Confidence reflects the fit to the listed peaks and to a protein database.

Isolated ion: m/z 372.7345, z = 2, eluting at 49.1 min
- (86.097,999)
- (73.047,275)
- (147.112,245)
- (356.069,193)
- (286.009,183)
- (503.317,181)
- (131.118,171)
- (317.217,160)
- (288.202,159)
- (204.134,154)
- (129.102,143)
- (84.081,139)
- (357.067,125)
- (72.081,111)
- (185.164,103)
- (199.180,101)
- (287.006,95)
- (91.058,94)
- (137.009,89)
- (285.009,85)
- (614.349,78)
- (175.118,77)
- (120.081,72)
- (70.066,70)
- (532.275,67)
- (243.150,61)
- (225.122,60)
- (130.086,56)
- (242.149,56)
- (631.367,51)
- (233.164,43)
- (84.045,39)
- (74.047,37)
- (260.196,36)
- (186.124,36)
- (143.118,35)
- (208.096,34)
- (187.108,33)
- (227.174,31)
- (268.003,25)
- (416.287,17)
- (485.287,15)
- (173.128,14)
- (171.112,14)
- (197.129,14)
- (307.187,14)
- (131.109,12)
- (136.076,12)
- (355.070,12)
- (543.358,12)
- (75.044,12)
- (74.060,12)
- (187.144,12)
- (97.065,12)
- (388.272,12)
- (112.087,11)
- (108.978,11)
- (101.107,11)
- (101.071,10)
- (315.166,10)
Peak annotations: imm(V) (72.08), imm(Q-NH3) (84.05), imm(K-NH3) (84.08), imm(L/I) (86.10), imm(Q) (101.07), imm(K) (101.11), y1-H2O (129.10), y1-NH3 (130.09), internal LG-CO (143.12), y1 (147.11), internal LG (171.11), y2-H2O (186.12), y2-NH3 (187.11), y2 (204.13), b2-NH3 (225.12), b2 (242.15), y6-H2O++ (307.19), internal QSV (315.17), y3 (317.22), y4 (416.29), y5 (503.32), y6-NH3 (614.35)
Peptide: LQSVLGK
P(correct): 0.99
Could also be: none found
Monoisotopic mass: 743.4541 Da
Matched intensity: 51%
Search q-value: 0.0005
Neutral mass: 743.454 Da
Stretches of unproven order: L1-Q2

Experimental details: Organisms in this study: Macaca mulatta and Rattus norvegicus. The protein sample was treated with trypsin for digestion. For these measurements the instrument was Q Exactive.